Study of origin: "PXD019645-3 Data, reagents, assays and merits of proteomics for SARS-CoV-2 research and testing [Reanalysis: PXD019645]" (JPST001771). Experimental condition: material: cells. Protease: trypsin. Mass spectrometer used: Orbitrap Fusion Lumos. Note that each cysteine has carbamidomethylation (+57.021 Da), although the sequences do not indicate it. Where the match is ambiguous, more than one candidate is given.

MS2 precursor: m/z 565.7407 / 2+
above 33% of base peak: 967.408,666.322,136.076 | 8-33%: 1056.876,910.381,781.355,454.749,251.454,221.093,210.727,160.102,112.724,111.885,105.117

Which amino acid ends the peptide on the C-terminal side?
R, arginine.

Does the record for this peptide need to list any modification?
None to report.

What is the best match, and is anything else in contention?
YGEDSEQFR, 0.99

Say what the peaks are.
666.322 = y5, 781.355 = y6, 910.381 = y7, 967.408 = y8, 221.093 = b2, 136.076 = imm(Y)

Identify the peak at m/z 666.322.
The signal at m/z 666.322 corresponds to y5, namely the last 5 residues (SEQFR), charge 1+.

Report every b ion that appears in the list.
b2.